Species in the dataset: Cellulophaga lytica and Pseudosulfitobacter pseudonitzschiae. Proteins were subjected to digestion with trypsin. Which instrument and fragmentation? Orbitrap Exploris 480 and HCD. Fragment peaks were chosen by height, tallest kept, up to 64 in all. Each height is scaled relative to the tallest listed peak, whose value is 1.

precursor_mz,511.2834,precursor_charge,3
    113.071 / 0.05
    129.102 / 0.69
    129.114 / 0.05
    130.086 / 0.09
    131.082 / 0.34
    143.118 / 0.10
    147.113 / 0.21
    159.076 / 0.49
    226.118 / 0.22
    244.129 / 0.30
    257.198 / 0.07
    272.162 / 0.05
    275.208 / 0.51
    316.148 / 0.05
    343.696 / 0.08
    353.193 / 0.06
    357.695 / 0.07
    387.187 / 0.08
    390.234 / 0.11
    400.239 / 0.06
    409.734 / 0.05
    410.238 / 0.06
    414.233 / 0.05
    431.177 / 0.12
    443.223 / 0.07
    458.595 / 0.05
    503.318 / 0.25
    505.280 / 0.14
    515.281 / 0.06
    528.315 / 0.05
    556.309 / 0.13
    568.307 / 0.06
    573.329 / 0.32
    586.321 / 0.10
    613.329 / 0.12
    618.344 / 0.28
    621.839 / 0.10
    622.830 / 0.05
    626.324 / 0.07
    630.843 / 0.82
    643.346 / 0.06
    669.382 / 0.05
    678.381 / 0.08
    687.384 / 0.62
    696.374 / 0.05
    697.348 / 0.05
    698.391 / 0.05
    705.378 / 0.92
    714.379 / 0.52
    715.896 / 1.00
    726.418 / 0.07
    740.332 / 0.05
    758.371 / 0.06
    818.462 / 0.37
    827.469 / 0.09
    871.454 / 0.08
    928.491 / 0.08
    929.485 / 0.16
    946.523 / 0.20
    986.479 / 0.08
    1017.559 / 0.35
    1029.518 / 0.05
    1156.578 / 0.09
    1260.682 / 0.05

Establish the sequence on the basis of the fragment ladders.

At charge 3+, a precursor m/z of 511.2834 gives a neutral mass of 1530.828 Da.

Reading the y ions from the C-terminus, with water plus a proton (19.018) as the start:
y1 147.113: +128.095 = K
y2 275.208: +128.095 = K
y3 390.234: +115.026 = D
y4 503.318: +113.084 = L/I
y5 618.344: +115.026 = D
y6 705.378: +87.034 = S
y7 818.462: +113.084 = L/I
y8 946.523: +128.061 = Q
y9 1017.559: +71.036 = A
y11 1260.682: +243.123 = a gap (could be D + K, or R + S, in either order)
Delta mass, final y ion to intact peptide (MH+): 271.15 = a stretch that the mass alone does not identify

The b ions, taken from the N-terminus, build up from a proton (1.007):
b2 159.076: +158.069 = a gap (could be A + S, or G + T, in either order)
b3 272.162: +113.086 = L/I
b4 387.187: +115.025 = D
b5 515.281: +128.094 = K
b6 586.321: +71.040 = A
b7 714.379: +128.058 = Q
b8 827.469: +113.090 = L/I
b10 1029.518: +202.049 = a gap (could be D + S, in either order)

These singly charged ions give only part of the sequence: [gap 158.069]LDKAQLSDLDKK. Any L could be I.

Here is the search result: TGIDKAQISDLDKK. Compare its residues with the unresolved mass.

Gap 158.069 -> TG (158.069)
Its calculated mass is 1530.825 Da, and the precursor gives 1530.828.

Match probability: 99%
Peak annotations:
* 129.102 = y1-H2O
* 130.086 = y1-NH3
* 131.082 = a2
* 147.113 = y1
* 159.076 = b2
* 244.129 = DK internal
* 257.198 = y2-H2O
* 272.162 = b3
* 275.208 = y2
* 316.148 = ISD internal
* 353.193 = y6²⁺
* 357.695 = b7²⁺
* 387.187 = b4
* 390.234 = y3
* 409.734 = y7²⁺
* 414.233 = b8²⁺
* 431.177 = SDLD internal
* 443.223 = DKAQ internal
* 458.595 = y12³⁺
* 503.318 = y4
* 505.280 = p-H2O³⁺
* 515.281 = b5
* 568.307 = b6-H2O
* 573.329 = y10²⁺
* 586.321 = b6
* 618.344 = y5
* 621.839 = y11-H2O²⁺
* 630.843 = y11²⁺
* 678.381 = y12-H2O²⁺
* 687.384 = y12²⁺
* 696.374 = b7-H2O
* 697.348 = b7-NH3
* 705.378 = y6
* 714.379 = b7
* 715.896 = y13²⁺
* 818.462 = y7
* 827.469 = b8
* 929.485 = y8-NH3
* 946.523 = y8
* 1017.559 = y9
* 1029.518 = b10
* 1260.682 = y11